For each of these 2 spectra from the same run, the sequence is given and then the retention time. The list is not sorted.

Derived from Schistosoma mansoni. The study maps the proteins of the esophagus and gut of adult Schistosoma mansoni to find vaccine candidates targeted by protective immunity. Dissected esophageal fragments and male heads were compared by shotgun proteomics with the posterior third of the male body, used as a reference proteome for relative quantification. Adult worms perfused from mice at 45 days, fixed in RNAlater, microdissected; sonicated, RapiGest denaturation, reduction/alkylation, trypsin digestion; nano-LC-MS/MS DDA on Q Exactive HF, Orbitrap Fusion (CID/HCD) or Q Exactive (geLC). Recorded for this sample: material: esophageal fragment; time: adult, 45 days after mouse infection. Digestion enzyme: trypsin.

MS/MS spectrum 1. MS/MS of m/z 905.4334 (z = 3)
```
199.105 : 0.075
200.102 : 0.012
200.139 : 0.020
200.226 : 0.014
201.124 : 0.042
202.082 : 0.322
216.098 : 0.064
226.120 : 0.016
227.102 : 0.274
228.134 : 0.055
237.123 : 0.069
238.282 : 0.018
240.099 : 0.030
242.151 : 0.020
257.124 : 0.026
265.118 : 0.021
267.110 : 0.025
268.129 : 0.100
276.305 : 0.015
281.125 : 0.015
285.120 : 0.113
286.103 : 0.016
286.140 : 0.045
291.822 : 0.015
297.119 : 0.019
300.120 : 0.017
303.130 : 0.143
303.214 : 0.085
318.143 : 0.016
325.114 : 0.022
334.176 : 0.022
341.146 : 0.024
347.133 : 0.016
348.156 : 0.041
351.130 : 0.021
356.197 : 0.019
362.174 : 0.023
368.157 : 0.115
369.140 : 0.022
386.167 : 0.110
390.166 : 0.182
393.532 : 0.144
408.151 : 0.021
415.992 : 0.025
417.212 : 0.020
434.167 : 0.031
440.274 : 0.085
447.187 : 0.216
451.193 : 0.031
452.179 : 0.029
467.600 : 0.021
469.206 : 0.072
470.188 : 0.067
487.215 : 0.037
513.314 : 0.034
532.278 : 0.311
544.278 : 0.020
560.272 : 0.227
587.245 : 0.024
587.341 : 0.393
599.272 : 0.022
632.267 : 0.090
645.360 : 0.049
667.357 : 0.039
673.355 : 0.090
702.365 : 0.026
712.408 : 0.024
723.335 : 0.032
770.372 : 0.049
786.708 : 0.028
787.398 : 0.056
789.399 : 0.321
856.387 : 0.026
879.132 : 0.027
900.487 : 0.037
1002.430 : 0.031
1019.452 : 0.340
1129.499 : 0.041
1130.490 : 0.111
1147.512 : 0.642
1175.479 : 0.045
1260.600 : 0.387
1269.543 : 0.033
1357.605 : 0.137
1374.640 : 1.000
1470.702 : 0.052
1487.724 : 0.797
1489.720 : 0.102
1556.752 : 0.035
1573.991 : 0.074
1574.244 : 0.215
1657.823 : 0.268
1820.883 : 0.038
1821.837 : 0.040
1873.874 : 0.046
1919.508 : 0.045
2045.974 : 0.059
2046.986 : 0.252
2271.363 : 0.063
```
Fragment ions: 200.139 IN-CO internal, 202.082 b2, 216.098 NT internal, 227.102 PE internal, 228.134 IN internal, 237.123 TY-CO internal, 242.151 IQ internal, 265.118 TY internal, 285.120 b3-H2O, 286.103 b3-NH3, 303.130 b3, 303.214 y2, 334.176 YGI internal, 362.174 TYP internal, 386.167 b4-H2O, 390.166 YPE internal, 440.274 y3, 447.187 PEYG internal, 487.215 b5-H2O, 560.272 PEYGI internal, 587.341 y4, 673.355 PEYGII internal, 702.365 y5, 789.399 y6, 1002.430 y8-NH3, 1019.452 y8, 1129.499 y9-H2O, 1130.490 y9-NH3, 1147.512 y9, 1260.600 y10, 1357.605 y11-NH3, 1374.640 y11, 1470.702 y12-NH3, 1487.724 y12, 1657.823 y14, 1820.883 y15, 2046.986 y17
Rank 1: SNTTTYPEYGIINIQDDSDFHKR (confidence 99%)
Eluted at 49.7 min

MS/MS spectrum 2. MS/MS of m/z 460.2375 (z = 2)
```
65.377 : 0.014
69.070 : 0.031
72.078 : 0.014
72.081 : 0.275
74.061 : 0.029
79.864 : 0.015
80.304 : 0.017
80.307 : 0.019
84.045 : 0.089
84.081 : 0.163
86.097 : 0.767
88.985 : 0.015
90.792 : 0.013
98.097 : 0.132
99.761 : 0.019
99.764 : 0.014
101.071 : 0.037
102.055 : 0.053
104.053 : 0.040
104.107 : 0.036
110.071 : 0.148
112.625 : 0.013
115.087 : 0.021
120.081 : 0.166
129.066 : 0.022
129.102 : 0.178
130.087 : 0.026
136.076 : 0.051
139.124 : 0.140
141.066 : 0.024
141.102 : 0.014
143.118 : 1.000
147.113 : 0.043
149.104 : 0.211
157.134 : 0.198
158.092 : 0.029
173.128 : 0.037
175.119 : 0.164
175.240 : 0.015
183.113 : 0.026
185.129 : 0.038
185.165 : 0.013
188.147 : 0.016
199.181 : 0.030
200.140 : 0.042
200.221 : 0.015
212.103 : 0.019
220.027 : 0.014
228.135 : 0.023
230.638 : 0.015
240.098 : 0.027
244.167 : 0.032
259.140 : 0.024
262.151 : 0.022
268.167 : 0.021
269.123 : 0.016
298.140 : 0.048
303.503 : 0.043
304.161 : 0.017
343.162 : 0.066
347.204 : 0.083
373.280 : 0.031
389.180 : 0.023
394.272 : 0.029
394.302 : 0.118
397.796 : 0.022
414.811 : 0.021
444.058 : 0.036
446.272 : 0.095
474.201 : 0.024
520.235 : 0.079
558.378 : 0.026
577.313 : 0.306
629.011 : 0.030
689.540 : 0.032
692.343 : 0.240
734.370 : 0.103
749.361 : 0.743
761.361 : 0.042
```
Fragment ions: 72.081 imm. V, 74.061 imm. T, 86.097 imm. L/I, 104.053 imm. M, 143.118 a1, 158.092 y1-NH3, 175.119 y1, 200.140 a2, 228.135 b2, 259.140 y2-NH3, 343.162 b3, 347.204 y3, 446.272 y4, 474.201 b4, 577.313 y5, 692.343 y6, 749.361 y7
Rank 1: [Carbamidomethyl]-IGDMVATR (confidence 85%)
Eluted at 29.3 min